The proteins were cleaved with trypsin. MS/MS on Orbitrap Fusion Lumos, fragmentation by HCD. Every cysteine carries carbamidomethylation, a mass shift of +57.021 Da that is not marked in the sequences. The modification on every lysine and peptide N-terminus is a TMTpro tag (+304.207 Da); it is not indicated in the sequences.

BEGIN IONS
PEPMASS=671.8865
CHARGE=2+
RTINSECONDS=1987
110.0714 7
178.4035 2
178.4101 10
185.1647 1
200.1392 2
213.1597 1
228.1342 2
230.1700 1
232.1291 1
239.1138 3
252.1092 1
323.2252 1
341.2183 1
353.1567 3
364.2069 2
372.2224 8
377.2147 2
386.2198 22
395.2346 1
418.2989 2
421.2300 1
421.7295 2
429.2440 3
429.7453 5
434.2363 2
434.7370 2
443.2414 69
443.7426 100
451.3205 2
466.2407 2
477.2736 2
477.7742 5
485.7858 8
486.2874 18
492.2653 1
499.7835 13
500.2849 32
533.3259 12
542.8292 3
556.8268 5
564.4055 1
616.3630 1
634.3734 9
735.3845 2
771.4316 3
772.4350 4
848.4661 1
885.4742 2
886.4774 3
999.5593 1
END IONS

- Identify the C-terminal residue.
  Asparagine, written N.

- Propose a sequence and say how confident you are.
  IDTHNIIVN
Est. probability: 99%
Also possible: none found

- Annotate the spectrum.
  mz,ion
443.2414,b5^2+
386.2198,b4^2+
499.7835,b6^2+
533.3259,b2
634.3734,b3
110.0714,imm. H
771.4316,b4
353.1567,int(THN)
377.2147,b4-H2O^2+
885.4742,b5
466.2407,int(THNI)
418.2989,b1
434.2363,b5-H2O^2+
232.1291,y2
616.3630,b3-H2O
341.2183,int(NII)

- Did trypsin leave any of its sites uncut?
  Zero.

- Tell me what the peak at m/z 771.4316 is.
  m/z 771.4316 is labelled b4, which refers to the first 4 residues (IDTH), charge 1+.

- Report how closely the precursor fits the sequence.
  The deviation from the calculated m/z of 671.8861 is +0.6 ppm.